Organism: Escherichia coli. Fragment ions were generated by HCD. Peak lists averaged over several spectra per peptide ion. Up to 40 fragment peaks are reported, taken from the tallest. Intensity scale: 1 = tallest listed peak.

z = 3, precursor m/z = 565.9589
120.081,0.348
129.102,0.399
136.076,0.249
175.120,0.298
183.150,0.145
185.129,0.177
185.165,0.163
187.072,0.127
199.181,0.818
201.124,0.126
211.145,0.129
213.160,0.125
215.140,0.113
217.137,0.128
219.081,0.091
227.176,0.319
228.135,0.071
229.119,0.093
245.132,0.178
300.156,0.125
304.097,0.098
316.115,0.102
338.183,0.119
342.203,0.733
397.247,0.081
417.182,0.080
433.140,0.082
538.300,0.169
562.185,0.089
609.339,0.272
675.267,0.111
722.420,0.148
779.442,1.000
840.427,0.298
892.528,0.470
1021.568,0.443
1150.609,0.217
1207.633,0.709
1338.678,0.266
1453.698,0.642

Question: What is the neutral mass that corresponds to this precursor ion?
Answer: The expression (m/z − 1.00728) × 3 evaluates to 1694.855 Da.

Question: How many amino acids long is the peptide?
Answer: Length: 15 residues.

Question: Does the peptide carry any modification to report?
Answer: Yes, the following: oxidation on M4.

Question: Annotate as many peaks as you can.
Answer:
ion	m/z
y1+ +R	175.120
y2+ +Y	338.183
y4+ +TV	538.300
y5+ +A	609.339
y6+ +L	722.420
y7+ +G	779.442
y8+ +I	892.528
y9+ +E	1021.568
y10+ +E	1150.609
y11+ +G	1207.633
b2+ +LI	227.176
b3+ +D	342.203
a2+	199.181
internal LA	185.129
internal GE	187.072
internal TV	201.124
internal ID	229.119
internal EIG	300.156
internal GEE	316.115
immonium Y	136.076

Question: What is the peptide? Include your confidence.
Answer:
1. LIDM[+15.9949]GEEIGLATVYR - firm

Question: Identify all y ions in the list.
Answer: y1, y2, y4, y5, y6, y7, y8, y9, y10 and y11.

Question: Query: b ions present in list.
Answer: b2 and b3.